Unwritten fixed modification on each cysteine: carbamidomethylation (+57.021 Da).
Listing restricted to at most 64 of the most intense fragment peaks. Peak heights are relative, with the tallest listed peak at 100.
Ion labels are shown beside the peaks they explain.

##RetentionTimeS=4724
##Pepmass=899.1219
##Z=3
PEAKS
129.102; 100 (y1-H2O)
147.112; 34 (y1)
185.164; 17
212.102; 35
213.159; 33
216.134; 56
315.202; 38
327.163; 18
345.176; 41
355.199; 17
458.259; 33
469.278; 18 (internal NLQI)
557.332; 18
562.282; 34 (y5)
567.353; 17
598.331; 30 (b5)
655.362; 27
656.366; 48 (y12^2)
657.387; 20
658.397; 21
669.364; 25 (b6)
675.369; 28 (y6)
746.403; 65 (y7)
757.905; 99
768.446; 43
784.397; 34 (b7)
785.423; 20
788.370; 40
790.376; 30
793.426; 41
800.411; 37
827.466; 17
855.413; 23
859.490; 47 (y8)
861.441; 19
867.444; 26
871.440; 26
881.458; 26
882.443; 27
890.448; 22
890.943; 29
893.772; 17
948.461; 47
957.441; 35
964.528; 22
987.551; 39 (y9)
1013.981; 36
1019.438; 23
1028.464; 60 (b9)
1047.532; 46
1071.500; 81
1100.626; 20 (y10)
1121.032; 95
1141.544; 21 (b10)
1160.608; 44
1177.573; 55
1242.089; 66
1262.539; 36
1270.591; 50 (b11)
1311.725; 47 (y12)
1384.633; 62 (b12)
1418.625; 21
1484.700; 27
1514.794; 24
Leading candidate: NREVVADEDLENPNLQIALSEAQK - near certain
PTMs: none
Precursor mass error: -0.8 ppm
Backbone bonds with an ion: 14 of 23
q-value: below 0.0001
From protein: Transcription termination/antitermination protein NusA (nusA, A0A139KTW7)
Neutral mass: 2694.344 Da
Probable co-eluting peptide: SKEIVDISGLTHGVGWCAPQQGACK, 3+, precursor 900.11. Ions: b2 216.134, b3 345.176, b4 458.259, b5 557.332, y7 788.370, y9 1019.438, y11 1262.539, y13 1418.625

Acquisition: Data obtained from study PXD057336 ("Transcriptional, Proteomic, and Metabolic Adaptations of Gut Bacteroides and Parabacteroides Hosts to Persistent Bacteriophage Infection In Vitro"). The proteins underwent trypsin digestion. These are HCD spectra acquired on Orbitrap Exploris 480.